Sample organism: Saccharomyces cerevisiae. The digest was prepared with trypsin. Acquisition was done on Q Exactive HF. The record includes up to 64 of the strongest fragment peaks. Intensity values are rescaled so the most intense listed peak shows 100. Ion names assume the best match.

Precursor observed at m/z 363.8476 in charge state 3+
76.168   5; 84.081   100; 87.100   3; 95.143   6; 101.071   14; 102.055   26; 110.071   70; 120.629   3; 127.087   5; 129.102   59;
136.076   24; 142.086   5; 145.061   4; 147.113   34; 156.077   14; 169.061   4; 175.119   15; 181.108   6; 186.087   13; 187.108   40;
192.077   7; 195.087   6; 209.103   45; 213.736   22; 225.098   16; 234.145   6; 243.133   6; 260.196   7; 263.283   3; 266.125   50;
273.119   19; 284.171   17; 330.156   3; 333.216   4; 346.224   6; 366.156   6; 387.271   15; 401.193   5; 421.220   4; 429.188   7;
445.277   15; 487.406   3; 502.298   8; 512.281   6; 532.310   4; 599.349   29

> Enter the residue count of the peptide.
The peptide is 10 residues long.

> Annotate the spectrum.
147.113 y1 +K
260.196 y2 +I
445.277 y4 +GQ
532.310 y5 +S
209.103 b2 +AH
266.125 b3 +G
429.188 b4 +Y
129.102 y1-H2O
181.108 a2
401.193 a4
273.119 SGQ internal
84.081 imm. K-NH3
101.071 imm. Q
102.055 imm. E
110.071 imm. H
136.076 imm. Y

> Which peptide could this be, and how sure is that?
1. AHGYESGQIK - near certain, 99%

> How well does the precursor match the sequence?
Theoretical m/z = 363.8490, thus error = -3.8 ppm.

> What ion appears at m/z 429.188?
At m/z 429.188 the ion is b4, which denotes the first 4 residues (AHGY), charge 1+.